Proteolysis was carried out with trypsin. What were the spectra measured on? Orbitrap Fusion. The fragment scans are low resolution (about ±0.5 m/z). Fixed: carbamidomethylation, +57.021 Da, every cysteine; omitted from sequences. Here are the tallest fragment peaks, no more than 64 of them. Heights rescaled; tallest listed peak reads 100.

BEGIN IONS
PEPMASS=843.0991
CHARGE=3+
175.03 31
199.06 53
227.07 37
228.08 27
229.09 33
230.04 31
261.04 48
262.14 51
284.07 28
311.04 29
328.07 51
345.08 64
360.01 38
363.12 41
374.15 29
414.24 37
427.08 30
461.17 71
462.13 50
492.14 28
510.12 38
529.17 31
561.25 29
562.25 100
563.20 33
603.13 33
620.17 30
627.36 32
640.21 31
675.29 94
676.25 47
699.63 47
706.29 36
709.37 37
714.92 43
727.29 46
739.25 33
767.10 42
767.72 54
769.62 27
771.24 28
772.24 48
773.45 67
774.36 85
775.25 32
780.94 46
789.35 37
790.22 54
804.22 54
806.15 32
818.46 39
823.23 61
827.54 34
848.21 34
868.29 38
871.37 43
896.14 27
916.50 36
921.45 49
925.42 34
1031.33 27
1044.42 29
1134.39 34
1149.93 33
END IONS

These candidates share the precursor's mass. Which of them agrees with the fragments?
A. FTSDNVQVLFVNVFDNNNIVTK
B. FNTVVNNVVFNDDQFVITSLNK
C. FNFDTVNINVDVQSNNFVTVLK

The answer is B, FNTVVNNVVFNDDQFVITSLNK.

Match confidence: 99%
What each peak is:
562.25: y5
675.29: y6 or b6
774.36: y7
461.17: y4
921.45: y8
261.04: y2
363.12: b3
789.35: b7
1134.39: b20++ or b10
563.20: y5 M+1
775.25: y7 M+1
640.21: y11++
374.15: y3
561.25: b5
771.24: b7-H2O or y13++